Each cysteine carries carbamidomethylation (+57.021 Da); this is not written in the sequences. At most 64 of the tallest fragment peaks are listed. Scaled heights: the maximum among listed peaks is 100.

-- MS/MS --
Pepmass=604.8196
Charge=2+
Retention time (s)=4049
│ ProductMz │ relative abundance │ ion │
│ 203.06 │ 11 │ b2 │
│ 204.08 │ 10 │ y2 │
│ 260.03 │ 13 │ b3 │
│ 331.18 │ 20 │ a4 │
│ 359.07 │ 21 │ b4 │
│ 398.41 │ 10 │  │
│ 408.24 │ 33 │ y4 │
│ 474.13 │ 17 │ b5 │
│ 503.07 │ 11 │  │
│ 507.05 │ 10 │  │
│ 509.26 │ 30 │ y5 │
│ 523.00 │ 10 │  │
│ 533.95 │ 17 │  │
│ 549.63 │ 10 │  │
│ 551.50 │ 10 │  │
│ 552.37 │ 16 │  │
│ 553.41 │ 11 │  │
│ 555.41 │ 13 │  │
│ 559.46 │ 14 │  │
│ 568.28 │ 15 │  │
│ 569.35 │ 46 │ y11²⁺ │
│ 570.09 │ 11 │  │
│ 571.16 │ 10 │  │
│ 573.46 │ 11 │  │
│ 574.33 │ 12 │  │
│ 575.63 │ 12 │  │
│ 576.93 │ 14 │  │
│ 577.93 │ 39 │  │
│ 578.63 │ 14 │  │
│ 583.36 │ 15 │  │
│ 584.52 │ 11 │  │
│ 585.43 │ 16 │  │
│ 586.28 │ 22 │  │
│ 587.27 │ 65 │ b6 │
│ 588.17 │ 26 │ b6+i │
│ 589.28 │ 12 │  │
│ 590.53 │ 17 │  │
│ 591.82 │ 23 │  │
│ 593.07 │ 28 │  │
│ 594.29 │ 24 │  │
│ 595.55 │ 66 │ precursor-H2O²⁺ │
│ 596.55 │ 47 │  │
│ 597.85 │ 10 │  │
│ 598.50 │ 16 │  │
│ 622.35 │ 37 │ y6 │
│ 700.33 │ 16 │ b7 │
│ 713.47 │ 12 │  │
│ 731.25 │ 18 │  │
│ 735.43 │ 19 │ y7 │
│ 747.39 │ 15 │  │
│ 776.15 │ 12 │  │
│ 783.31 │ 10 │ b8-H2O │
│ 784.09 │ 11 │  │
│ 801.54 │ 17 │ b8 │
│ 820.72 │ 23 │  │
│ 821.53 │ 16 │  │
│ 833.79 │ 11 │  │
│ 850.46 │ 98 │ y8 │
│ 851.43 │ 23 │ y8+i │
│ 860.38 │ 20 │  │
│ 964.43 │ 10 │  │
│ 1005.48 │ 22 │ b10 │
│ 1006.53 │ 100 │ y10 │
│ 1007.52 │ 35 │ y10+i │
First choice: AMGVDILTGFGK
Estimated probability: 99%
Modified residues: none; Intensity explained: 53%; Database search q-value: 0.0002; Measured neutral mass: 1207.625 Da; Residues the ladder does not order: G9-F10, G11-K12

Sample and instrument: Protease for the digest: trypsin. Peptides were fragmented with CID. MS2 resolution: low (0.5 m/z tolerance).